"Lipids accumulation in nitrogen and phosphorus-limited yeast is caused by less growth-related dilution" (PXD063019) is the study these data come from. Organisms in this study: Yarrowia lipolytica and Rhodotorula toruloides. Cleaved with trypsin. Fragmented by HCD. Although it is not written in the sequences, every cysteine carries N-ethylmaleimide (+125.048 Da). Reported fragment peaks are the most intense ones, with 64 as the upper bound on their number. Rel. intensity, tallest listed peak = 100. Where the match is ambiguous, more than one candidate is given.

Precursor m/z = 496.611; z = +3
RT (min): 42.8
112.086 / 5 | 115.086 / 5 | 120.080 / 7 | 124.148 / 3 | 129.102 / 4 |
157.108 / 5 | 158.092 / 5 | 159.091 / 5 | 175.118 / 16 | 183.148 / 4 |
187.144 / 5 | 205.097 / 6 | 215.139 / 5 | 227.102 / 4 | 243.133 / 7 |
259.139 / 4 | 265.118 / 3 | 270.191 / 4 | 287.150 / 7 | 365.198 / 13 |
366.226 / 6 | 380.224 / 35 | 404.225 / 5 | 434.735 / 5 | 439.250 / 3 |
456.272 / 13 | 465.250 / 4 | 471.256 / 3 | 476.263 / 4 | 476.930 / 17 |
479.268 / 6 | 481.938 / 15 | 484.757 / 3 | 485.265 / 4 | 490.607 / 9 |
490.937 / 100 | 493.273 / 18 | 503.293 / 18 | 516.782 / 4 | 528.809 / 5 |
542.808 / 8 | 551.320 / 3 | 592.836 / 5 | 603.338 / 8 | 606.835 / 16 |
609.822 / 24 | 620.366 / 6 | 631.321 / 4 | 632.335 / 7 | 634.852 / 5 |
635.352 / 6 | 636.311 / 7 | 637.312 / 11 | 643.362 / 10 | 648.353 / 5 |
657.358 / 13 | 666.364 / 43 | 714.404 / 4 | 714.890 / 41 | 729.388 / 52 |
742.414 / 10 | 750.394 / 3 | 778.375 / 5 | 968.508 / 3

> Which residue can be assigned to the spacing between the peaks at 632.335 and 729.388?
The gap equals 97.053 and corresponds to proline (P), which has a residue mass of 97.053.

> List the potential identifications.
RLWFRPEVQTR
Posterior probability: 99%

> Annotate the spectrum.
R-NH3 immonium (112.09) | F immonium (120.08) | y1-H2O (157.11) | y1-NH3 (158.09) | W immonium (159.09) | y1 (175.12) | int(PE) (227.10) | y2-NH3 (259.14) | b2 (270.19) | y6²⁺ (365.20) | b5²⁺ (380.22) | y3 (404.23) | y7-NH3²⁺ (434.74) | b3 (456.27) | b7-NH3²⁺ (484.76) | parent-H2O³⁺ (490.61) | parent-NH3³⁺ (490.94) | b7²⁺ (493.27) | y4 (503.29) | y8²⁺ (516.78) | b8²⁺ (542.81) | b4 (603.34) | b9²⁺ (606.84) | y9²⁺ (609.82) | y5 (632.34) | b10-H2O²⁺ (648.35) | b10²⁺ (657.36) | y10²⁺ (666.36) | y6 (729.39) | b5-NH3 (742.41) | b7-NH3 (968.51)

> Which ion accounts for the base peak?
m/z 490.937 is identified as parent-NH3³⁺, representing the whole peptide after loss of ammonia.

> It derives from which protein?
BY PROTMAP: gi|472587995|gb|EMS25491.1| mitochondrial ribosomal small-subunit protein Mrp51 [Rhodosporidium toruloides NP11] gi|647401502|emb|CDR47792.1| RHTO0S15e01926g1_1 [Rhodosporidium toruloides] (FGENESH: predicted gene_7.453, A0A0K3CHU2, Rhodotorula toruloides), residues 118 to 128; it is shared, with other genes numbering 1.